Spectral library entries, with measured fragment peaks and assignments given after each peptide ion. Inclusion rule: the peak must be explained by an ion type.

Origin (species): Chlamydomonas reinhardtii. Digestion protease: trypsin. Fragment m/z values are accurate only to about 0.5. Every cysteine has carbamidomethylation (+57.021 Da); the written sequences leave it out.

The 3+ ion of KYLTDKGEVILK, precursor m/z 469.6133
-----
260.1,156 = y2+
393.9,141 = y7++
451.2,78 = y8++
464.0,175 = prec-H2O+++
558.5,361 = y10++
574.4,74 = b10++
621.4,83 = b5+
631.1,178 = b11++ or y11-H2O++
640.1,999 = y11++
658.4,166 = y6+
659.5,75 = y6+ isotope
-----
Estimated probability: 99%

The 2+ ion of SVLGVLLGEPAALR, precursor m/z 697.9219
-----
438.2,122 = b5-H2O+
527.4,416 = y5+
528.3,91 = y5+ isotope
551.3,221 = b6-H2O+
569.3,139 = b6+
605.0,136 = y12++
654.5,83 = y13++ or a7+
656.4,251 = y6+
657.3,79 = y6+ isotope
664.4,335 = b7-H2O+
665.4,83 = b7-H2O+ isotope
682.4,396 = b7+
683.4,122 = b7+ isotope
713.4,999 = y7+
714.4,324 = y7+ isotope
721.4,90 = b8-H2O+
739.4,81 = b8+
826.4,257 = y8+
827.4,108 = y8+ isotope
850.5,91 = b9-H2O+
868.5,230 = b9+
869.6,95 = b9+ isotope
939.5,276 = y9+
940.5,125 = y9+ isotope
1107.6,63 = b12+
-----
Estimated probability: 99%

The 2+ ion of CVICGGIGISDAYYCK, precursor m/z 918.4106
-----
470.2,217 = y3+
704.3,179 = y5+
732.4,170 = y13++ or a7+
760.5,396 = b7+
789.1,388 = y14++
906.4,570 = y7+
907.5,184 = y7+ isotope
1019.4,251 = y8+
1076.6,999 = y9+
1077.6,372 = y9+ isotope
1132.5,223 = b11+
1189.6,269 = y10+
1303.7,435 = y12+
1304.7,238 = y12+ isotope
1463.7,435 = y13+
1464.7,240 = y13+ isotope
1576.8,199 = y14+
-----
Estimated probability: 99%